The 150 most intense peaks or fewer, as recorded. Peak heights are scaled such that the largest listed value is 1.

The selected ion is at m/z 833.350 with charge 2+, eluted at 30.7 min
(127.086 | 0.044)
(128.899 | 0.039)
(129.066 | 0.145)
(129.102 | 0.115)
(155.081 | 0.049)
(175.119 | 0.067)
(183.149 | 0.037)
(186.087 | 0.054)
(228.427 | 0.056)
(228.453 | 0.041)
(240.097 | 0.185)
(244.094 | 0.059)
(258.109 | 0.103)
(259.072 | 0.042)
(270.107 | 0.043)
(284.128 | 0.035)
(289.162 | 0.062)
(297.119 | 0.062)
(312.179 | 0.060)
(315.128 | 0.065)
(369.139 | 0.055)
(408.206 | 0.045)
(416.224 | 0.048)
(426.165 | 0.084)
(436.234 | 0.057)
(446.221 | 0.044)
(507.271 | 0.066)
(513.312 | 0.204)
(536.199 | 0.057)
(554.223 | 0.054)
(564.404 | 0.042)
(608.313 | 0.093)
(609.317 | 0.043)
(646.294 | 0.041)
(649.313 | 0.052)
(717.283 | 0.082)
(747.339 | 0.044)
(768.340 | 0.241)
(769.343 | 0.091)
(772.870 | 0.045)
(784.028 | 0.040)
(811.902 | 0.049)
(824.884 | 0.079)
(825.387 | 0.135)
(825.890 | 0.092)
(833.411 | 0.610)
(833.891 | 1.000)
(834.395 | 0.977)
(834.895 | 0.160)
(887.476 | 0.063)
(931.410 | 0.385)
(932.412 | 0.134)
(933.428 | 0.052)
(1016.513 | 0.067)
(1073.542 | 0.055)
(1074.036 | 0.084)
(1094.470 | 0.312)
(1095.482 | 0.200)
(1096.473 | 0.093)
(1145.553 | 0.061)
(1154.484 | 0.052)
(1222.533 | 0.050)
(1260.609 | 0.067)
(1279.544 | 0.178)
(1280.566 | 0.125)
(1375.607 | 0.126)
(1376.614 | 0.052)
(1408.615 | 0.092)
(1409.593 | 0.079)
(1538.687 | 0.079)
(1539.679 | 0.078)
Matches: {"EQEGQYYC[+57.0215]TAFNR": 0.99}
Mods: carbamidomethylation on C8
Formula: C71H100N20O25S
Calculated mass: 1664.6889 Da
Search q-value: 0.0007
Stretches of unproven order: E1-Q2
Ion assignments: y(1) (175.119); y(2) (289.162); y(3) (436.234); y(4) (507.271); y(5) (608.313); y(6) (768.340); y(7) (931.410); y(8) (1094.470); y(9) (1222.533); y(10) (1279.544); y(11) (1408.615); b(2) (258.109); b(2)-H2O (240.097); b(3)-H2O (369.139); b(4)-H2O (426.165); b(5)-H2O (554.223); b(6)-H2O (717.283); internal GQ (186.087); internal QEG-H2O (297.119); internal QEG (315.128); y(5) M+1 (609.317); y(6) M+1 (769.343); y(7) M+1 (932.412); y(8) M+1 (1095.482)

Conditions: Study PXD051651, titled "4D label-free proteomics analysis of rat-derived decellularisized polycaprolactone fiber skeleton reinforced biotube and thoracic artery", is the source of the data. This one is from Rattus norvegicus. Sample details: material: decellularized polycaprolactone fiber reinforced biotube. Protein digestion was performed with trypsin. Mass spectrometer: Orbitrap Fusion. Fragmentation method: HCD.